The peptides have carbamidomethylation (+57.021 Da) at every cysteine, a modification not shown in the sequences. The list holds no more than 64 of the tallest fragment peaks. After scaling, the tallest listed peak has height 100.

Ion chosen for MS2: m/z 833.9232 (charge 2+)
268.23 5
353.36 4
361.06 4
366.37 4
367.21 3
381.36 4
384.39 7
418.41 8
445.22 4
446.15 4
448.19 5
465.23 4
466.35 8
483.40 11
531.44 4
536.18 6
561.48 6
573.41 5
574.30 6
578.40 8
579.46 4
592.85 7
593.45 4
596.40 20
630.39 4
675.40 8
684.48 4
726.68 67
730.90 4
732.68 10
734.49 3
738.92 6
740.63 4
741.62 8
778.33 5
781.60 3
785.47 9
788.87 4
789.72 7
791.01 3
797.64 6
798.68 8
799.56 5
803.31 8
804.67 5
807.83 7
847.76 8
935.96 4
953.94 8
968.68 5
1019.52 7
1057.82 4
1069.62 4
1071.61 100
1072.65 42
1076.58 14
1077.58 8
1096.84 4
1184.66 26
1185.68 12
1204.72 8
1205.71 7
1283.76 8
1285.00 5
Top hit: TNPAVIPIECHYPR
ID confidence: 0.90
Molecular formula: C74H115N21O21S; Monoisotopic mass: 1665.8297 Da; Precursor error: +1.3 ppm; Matched intensity: 55%; Source protein: Zona pellucida sperm-binding protein 3 (ZP3, P79762); Organism: Gallus gallus; Observed mass: 1665.832 Da; Stretches of unproven order: T1-N2, P3-A4, P7-R14
Ions assigned:
- b4-H2O, 366.37
- b4, 384.39
- b5-NH3, 466.35
- b5, 483.40
- b6-H2O, 578.40
- y9++, 592.85
- b6, 596.40
- b7-H2O, 675.40
- y12++, 726.68
- y8, 1071.61
- y8 isotope, 1072.65
- y9, 1184.66
- y9 isotope, 1185.68
- a11, 1204.72
- y10, 1283.76

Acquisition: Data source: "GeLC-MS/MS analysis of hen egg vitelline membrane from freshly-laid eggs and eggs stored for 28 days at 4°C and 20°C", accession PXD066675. Sampled organism(s): Gallus gallus. The study asks how the proteome of the hen egg vitelline membrane changes during 28 days of egg storage at 4 °C and at 20 °C. Membranes from freshly laid eggs and from stored eggs were pooled (six pools of four eggs per condition) and analysed by label-free GeLC-MS/MS in technical triplicate. Conditions of this sample: strain: Lohmann Tradition laying hens; material: egg vitelline membrane; time: 28 days storage; treatment: storage at 4 °C. Proteolytic enzyme: trypsin. The experiment used LTQ Orbitrap Velos as its mass spectrometer. Fragments were measured at unit resolution, so match them within 0.5 m/z.